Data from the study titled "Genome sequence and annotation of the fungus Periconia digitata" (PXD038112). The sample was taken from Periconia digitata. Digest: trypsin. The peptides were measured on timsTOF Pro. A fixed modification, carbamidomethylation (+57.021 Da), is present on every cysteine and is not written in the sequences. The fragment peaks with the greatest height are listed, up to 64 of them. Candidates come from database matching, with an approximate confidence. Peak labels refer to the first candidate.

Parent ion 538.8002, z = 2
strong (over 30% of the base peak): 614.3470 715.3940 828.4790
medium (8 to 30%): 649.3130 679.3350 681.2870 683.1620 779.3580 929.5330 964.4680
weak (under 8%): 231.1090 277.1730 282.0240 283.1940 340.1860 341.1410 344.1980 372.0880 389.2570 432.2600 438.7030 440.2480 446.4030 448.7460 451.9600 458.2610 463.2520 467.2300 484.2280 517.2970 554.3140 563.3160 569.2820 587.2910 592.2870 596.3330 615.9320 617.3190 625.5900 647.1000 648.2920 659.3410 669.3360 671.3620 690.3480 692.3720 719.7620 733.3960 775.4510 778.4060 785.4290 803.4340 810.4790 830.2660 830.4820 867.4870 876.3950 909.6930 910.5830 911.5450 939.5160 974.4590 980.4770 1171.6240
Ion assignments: b2-H2O = 231.1090, int(PEL) = 340.1860, b3-H2O = 344.1980, b4 = 463.2520, y4 = 517.2970, y5-H2O = 596.3330, y5 = 614.3470, y6 = 715.3940, y7 = 828.4790, y8 = 929.5330
Peptide matches: {"FTITPELQK": "near certain"}
Calculated monoisotopic mass: 1075.5914 Da | Precursor error: -5.1 ppm | Cleavages seen: 5 of 8 | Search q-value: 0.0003 | Protein: Carnitine O-acetyltransferase, mitochondrial (PDIGIT_LOCUS4247, A0A9W4U855) | Position in protein: 398-406 | Species: Periconia digitata | Precursor neutral mass: 1075.586 Da